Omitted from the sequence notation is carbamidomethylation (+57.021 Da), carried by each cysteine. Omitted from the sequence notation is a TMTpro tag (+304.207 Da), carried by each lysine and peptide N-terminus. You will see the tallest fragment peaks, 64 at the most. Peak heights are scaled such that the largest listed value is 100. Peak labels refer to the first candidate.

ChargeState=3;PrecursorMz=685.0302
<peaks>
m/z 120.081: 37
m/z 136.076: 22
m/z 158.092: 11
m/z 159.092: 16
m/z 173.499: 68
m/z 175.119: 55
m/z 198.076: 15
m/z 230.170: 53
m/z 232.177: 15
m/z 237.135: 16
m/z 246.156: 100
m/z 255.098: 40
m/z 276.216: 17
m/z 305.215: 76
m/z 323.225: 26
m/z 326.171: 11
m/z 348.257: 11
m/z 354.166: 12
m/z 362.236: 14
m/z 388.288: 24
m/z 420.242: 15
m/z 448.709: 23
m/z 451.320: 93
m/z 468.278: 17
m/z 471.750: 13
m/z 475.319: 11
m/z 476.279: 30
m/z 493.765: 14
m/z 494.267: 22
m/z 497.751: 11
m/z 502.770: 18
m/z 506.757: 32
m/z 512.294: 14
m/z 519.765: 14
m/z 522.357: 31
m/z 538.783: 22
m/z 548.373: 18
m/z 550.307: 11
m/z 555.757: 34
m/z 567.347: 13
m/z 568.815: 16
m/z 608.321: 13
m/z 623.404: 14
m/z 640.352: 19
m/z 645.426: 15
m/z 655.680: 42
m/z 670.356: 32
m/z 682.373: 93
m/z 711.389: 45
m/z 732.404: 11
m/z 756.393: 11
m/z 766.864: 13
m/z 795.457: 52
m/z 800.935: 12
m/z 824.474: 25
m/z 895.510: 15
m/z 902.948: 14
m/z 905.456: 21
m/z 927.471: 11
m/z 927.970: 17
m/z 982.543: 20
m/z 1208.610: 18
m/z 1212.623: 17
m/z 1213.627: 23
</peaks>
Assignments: 175.119 [y1 +R], 512.294 [y4 +SIH], 640.352 [y5 +Q], 711.389 [y6 +A], 824.474 [y7 +I], 895.510 [y8 +A], 982.543 [y9 +S], 468.278 [b1 +Y], 567.347 [b2 +V], 682.373 [b3 +D], 795.457 [b4 +L], 158.092 [y1-NH3], 136.076 [imm. Y], 305.215 [whole tag]
Suggested sequence: YVDLM[Oxidation]ESAIAQSIHR
Match confidence: confident, 99%
Molecular formula: C83[13C]7H146N22[15N]2O28S
Theoretical neutral mass: 2052.0635 Da
Mass error: +2.6 ppm
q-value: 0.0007
Neutral mass: 2052.069 Da
Order taken from the database: M5-E6, S12-H14

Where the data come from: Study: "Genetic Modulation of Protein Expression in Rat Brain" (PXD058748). The sample comes from Rattus norvegicus. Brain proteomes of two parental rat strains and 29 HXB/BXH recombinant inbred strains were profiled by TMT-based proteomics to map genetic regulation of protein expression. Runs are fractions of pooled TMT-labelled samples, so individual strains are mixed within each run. The sample: material: whole brain. Proteolysis: trypsin. Spectra were recorded on Orbitrap Fusion using HCD fragmentation.